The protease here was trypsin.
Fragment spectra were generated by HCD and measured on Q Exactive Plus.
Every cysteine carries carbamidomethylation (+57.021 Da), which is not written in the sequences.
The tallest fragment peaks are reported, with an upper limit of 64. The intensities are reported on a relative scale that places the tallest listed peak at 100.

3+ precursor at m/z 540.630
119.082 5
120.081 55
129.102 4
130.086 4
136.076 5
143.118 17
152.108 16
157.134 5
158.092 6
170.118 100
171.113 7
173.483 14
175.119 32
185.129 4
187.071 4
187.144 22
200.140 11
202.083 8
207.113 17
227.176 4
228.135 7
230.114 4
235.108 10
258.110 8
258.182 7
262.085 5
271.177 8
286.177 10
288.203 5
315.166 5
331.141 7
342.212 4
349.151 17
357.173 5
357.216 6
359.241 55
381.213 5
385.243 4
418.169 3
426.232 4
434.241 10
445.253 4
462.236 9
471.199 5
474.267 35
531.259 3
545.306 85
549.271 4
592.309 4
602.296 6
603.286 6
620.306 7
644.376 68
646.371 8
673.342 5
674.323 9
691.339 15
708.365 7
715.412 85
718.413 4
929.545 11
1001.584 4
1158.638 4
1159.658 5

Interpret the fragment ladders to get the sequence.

For precursor m/z 540.630 and charge 3+: neutral mass 1618.868 Da.

y series, C-terminal end first, starting from the mass of water plus a proton (19.018):
y1 175.119: +156.101 = R
y2 288.203: +113.084 = L/I
y3 359.241: +71.038 = A
y4 474.267: +115.026 = D
y5 545.306: +71.039 = A
y6 644.376: +99.070 = V
y7 715.412: +71.036 = A
y ion 929.545: +214.133 = a gap that may be L/I + T (this step gives no order)
Taking the last y ion from MH+ leaves 690.33 = unidentified residues

Starting from a proton (1.007), the b series reads from the N-terminus:
b2 235.108: +234.101 = a gap that may be A + Y, or F + S, or H + P (this step gives no order)
b3 349.151: +114.043 = N
b4 462.236: +113.085 = L/I
b5 549.271: +87.035 = S
b6 620.306: +71.035 = A
b7 691.339: +71.033 = A

What the steps support is [234.101 Da]NLSAA[214.133 Da]AVADALR; they leave the rest open. L stands for leucine or isoleucine, which have the same mass.

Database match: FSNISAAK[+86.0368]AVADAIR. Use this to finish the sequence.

234.101 = FS (calculated 234.100)
214.133 = K[+86.0368] (calculated 214.132)
Peptide mass: 1618.868 Da (calculated).

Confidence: 0.90
Fragment matches: 120.08 = imm F | 143.12 = internal AV-CO | 157.13 = internal AI-CO | 158.09 = y1-NH3 | 171.11 = internal AV | 175.12 = y1 | 185.13 = internal AI | 187.07 = internal AD | 200.14 = internal NI-CO | 202.08 = internal SN | 207.11 = a2 | 228.14 = internal NI | 230.11 = internal SAA | 235.11 = b2 | 258.11 = internal ADA | 258.18 = internal AK[+86.0368]-CO | 271.18 = y2-NH3 | 286.18 = internal AK[+86.0368] | 288.20 = y2 | 315.17 = internal SNI | 331.14 = b3-H2O | 342.21 = y3-NH3 | 349.15 = b3 | 357.22 = internal AAK[+86.0368] | 359.24 = y3 | 385.24 = internal K[+86.0368]AV | 434.24 = a4 | 462.24 = b4 | 474.27 = y4 | 531.26 = b5-H2O | 545.31 = y5 | 549.27 = b5 | 592.31 = a6 | 602.30 = b6-H2O | 620.31 = b6 | 644.38 = y6 | 691.34 = b7 | 715.41 = y7 | 929.55 = y8